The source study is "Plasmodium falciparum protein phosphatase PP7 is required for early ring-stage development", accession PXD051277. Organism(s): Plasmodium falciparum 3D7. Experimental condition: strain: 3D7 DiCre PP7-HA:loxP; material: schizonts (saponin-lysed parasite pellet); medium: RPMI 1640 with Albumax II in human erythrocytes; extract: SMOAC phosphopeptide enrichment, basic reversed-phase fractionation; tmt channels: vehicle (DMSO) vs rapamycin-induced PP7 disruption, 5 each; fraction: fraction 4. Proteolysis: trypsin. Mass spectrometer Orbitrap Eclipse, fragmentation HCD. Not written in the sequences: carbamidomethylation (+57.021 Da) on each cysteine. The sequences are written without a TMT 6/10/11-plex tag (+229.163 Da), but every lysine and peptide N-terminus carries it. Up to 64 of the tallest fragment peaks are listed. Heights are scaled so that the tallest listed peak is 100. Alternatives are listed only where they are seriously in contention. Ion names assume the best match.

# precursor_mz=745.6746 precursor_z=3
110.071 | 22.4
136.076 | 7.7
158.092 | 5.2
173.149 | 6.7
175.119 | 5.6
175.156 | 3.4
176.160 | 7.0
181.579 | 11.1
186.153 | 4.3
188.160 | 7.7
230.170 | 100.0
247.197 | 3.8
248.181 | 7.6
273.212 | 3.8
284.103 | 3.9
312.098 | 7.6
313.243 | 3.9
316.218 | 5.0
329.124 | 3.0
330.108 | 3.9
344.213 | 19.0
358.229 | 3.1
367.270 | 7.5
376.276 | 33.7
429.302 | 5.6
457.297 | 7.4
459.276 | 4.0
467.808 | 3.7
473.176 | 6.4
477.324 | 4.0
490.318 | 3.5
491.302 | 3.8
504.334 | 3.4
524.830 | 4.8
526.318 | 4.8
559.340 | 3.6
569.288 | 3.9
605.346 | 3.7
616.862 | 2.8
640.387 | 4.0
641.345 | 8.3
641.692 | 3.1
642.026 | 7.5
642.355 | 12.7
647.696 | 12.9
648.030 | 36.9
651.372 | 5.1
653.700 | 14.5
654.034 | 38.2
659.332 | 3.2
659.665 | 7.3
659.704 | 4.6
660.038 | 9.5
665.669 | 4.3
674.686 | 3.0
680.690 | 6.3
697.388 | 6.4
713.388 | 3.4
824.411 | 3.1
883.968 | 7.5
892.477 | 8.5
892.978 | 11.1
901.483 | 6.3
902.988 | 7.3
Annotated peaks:
ion	m/z
y1 +K	376.276
y2^2+ +K	367.270
y4^2+ +NS	467.808
y5^2+ +N	524.830
b1 +N	344.213
b2 +L	457.297
y6-H3PO4^2+	559.340
b3-H3PO4	526.318
b4-H3PO4	641.345
a1	316.218
a2	429.302
whole tag	230.170
What it could be: {"NLS(ph)DS(ph)NS(ph)NNSKK": "95%"}
Mods: phosphorylation on S3, phosphorylation on S5 and phosphorylation on S7
Molecular formula: C74[13C]12H149N21[15N]3O38P3
Calculated mass: 2233.9991 Da
Precursor mass error: +1.3 ppm
Bonds covered: 6 of 11
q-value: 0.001
Source protein: Putative histone-lysine N-methyltransferase 1 (SET1, C6KTD2)
Protein's organism: Plasmodium falciparum
Measured neutral mass: 2234.002 Da
Residues the ladder does not order: S3-S7, N9-S10